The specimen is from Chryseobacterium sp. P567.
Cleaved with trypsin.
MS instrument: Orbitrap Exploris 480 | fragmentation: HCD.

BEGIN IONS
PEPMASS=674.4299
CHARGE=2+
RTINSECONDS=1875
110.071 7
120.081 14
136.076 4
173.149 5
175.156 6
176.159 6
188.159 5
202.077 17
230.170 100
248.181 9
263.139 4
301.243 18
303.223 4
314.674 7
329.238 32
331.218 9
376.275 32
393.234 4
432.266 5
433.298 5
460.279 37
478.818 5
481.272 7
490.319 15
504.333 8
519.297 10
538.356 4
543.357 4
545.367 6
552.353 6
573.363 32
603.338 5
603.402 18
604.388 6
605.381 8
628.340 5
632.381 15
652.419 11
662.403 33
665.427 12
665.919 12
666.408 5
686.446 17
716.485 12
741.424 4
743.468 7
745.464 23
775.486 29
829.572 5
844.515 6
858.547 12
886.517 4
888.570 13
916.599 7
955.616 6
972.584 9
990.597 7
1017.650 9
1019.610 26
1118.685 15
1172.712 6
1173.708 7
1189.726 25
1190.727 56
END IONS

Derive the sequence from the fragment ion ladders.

The precursor m/z of 674.4299 at charge 2+ translates to a neutral mass of 1346.845 Da.

Reading the y ions from the C-terminus, with water plus a proton (19.018) as the start:
y1 376.275: +357.257 = K(+229.16)
y2 504.333: +128.058 = Q
y3 605.381: +101.048 = T
y4 662.403: +57.022 = G
y5 775.486: +113.083 = L/I
y6 888.570: +113.084 = L/I
y7 1019.610: +131.040 = M
Spacing between the final y ion and MH+: 328.24 = V with the terminal +229.16

The b ions, taken from the N-terminus, build up from a proton (1.007):
b1 329.238: +328.231 = V with the terminal +229.16
b2 460.279: +131.041 = M
b3 573.363: +113.084 = L/I
b4 686.446: +113.083 = L/I
b5 743.468: +57.022 = G
b6 844.515: +101.047 = T
End of the b ladder to MH+ - H2O: 485.33 = tentatively K(+229.16) + Q, order unknown

Peptide matched to the spectrum: [TMT6plex]-VMIIGTQK[TMT6plex], computed mass 1346.836 Da. These steps cannot tell L from I.

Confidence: fairly high
What each peak is: 376.275 y1 +K[TMT6plex]; 504.333 y2 +Q; 605.381 y3 +T; 662.403 y4 +G; 775.486 y5 +I; 888.570 y6 +I; 1019.610 y7 +M; 329.238 b1 +[TMT6plex]-V; 460.279 b2 +M; 573.363 b3 +I; 686.446 b4 +I; 743.468 b5 +G; 844.515 b6 +T; 301.243 a1; 545.367 a3; 230.170 intact tag